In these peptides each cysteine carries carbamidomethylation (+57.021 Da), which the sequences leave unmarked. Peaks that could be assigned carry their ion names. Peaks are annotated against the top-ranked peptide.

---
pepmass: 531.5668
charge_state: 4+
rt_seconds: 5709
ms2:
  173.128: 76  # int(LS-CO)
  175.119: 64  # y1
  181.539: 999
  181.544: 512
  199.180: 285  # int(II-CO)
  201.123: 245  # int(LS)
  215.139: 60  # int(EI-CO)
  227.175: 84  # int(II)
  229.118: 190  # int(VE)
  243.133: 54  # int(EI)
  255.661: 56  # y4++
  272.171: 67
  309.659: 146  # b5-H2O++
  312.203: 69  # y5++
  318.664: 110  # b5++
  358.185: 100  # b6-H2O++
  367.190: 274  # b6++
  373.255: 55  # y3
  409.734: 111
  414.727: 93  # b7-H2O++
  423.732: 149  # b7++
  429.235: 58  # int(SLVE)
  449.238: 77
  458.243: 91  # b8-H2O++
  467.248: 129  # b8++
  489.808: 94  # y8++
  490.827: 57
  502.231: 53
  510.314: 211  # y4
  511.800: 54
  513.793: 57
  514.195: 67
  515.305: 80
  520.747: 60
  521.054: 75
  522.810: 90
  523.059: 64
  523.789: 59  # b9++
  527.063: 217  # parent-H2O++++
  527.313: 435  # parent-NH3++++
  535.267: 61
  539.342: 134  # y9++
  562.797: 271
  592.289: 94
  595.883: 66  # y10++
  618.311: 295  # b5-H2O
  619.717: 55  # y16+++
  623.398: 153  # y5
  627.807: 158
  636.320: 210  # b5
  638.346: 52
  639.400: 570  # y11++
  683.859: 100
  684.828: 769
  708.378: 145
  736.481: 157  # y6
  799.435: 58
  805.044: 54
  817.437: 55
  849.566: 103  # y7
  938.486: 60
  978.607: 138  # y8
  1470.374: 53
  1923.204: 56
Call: EHRVNPLSLVEIILHVVR
Match confidence: 99%
Mods: none | Chemical formula: C96H163N29O25 | Calculated monoisotopic mass: 2122.2375 Da | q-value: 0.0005 | Source protein: 26S proteasome non-ATPase regulatory subunit 13 (PSMD13, Q9UNM6) | Residues: 68-85 | Taxon: Homo sapiens | Neutral mass: 2122.238 Da | Termini: one end was not made by the enzyme | Order taken from the database: E1-H2, R3-N5

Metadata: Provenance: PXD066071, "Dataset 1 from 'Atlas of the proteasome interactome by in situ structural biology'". The biological source of the sample is Homo sapiens. Proteins were digested with trypsin. Tandem mass spectra were obtained on Orbitrap Eclipse.